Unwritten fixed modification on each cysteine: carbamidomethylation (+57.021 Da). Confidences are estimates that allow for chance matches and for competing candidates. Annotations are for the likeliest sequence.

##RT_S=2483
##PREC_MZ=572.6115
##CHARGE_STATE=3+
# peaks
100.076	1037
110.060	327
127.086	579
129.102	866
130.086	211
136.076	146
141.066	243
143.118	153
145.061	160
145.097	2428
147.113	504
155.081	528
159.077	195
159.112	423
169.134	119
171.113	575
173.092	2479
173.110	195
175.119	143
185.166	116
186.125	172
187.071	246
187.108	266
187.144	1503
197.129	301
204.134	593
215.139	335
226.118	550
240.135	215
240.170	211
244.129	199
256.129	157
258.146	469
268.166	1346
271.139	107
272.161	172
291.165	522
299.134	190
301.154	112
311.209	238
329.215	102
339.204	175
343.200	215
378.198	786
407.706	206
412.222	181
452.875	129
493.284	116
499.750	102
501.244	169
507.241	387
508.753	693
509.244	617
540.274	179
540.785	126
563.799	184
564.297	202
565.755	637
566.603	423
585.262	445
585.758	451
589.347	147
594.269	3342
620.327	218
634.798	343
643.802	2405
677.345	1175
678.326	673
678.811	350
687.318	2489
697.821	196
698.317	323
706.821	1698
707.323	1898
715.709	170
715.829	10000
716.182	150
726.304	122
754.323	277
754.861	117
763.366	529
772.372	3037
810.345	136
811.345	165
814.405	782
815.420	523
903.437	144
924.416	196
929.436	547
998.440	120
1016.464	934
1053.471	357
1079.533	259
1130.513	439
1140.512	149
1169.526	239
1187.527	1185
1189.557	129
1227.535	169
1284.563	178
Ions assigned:
- y1, 147.11
- y2, 204.13
- y3, 291.17
- y4, 378.20
- y5, 507.24
- y6, 620.33
- y7, 677.35
- y8, 814.41
- y8++, 407.71
- y9, 929.44
- y10, 1016.46
- y11, 1130.51
- y11++, 565.76
- y12, 1187.53
- y12++, 594.27
- y13++, 643.80
- y14++, 687.32
- y15++, 715.83
- y16++, 772.37
- b2, 173.09
- b4, 343.20
- y1-H2O, 129.10
- y1-NH3, 130.09
- y2-H2O, 186.13
- y2-NH3, 187.11
- y12-H2O, 1169.53
- y12-H2O++, 585.26
- y12-NH3++, 585.76
- y13-H2O++, 634.80
- y14-NH3++, 678.81
- y15-H2O++, 706.82
- y15-NH3++, 707.32
- y16-H2O++, 763.37
- b2-H2O, 155.08
- b3-H2O, 268.17
- b5-H2O, 412.22
- a2, 145.10
- precursor-H2O+++, 566.60
- int(IG-CO), 143.12
- int(GS), 145.06
- int(IG), 171.11
- int(TI-CO), 187.14
- int(TI-H2O), 197.13
- int(TI), 215.14
- int(GSV-H2O), 226.12
- int(IGS-H2O), 240.14
- int(GSV), 244.13
- int(IGS), 258.15
- int(VGN), 271.14
- int(TIG), 272.16
Top hit: ATIGSVGNSDHGLESSGK
P(correct): 0.99
Calculated mass: 1714.8122 Da; Cleavages seen: 16 of 17; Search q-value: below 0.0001

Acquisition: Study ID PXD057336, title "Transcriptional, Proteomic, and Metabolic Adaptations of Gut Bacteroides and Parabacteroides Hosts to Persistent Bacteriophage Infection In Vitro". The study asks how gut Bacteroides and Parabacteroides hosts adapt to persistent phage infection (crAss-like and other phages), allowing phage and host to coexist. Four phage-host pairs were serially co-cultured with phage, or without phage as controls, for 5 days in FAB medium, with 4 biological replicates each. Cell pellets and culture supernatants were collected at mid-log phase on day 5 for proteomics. Digested with trypsin. Which instrument and fragmentation? Orbitrap Exploris 480 and HCD.